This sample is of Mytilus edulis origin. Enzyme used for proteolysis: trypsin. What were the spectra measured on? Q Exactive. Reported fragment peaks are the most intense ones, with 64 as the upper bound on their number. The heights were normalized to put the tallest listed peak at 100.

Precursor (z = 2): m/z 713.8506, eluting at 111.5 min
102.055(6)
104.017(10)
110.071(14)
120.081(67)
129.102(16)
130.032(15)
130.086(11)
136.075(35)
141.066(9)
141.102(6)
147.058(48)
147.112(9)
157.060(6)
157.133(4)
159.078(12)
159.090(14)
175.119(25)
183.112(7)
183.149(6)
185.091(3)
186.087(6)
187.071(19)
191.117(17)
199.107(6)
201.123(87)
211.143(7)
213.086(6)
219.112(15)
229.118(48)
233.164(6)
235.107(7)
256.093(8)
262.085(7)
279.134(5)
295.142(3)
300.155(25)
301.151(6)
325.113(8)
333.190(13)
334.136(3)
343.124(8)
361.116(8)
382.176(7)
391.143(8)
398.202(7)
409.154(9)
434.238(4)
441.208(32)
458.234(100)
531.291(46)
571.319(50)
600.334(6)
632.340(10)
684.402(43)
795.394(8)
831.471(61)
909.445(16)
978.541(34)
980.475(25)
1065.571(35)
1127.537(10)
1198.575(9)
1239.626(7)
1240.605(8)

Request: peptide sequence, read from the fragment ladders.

Taking the precursor at m/z 713.8506 with its charge of 2+, we get a neutral mass of 1425.687 Da.

y ions, from the C-terminus, starting at water plus a proton (19.018):
y1 147.112: +128.094 = K
y2 333.190: +186.078 = W
y3 434.238: +101.048 = T
y4 531.291: +97.053 = P
y5 632.340: +101.049 = T
y6 795.394: +163.054 = Y
y7 909.445: +114.051 = N
y8 980.475: +71.030 = A
y9 1127.537: +147.062 = F
y10 1198.575: +71.038 = A
Remainder from the last y ion to MH+: 228.12 = a mass that would fit D + L/I, or E + V

b series from the N-terminal end, starting value H+ (1.007):
b2 229.118: +228.111 = a mass that would fit D + L/I, or E + V, or M + P
b3 300.155: +71.037 = A

Together the steps give {228.111}AFANYTPTWK, with each open stretch written as its mass.

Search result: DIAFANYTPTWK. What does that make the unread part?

The gap of 228.111 is DI, calculated 228.111.
The peptide's calculated mass is 1425.693 Da.

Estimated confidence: very high
Identified fragments: imm F 120.081; y1-H2O 129.102; y1-NH3 130.086; imm Y 136.075; y1 147.112; imm W 159.090; a2 201.123; b2 229.118; b3 300.155; y2 333.190; y6++ 398.202; y3 434.238; y4 531.291; y5 632.340; y6 795.394; y7 909.445; y8 980.475; y9 1127.537; y10 1198.575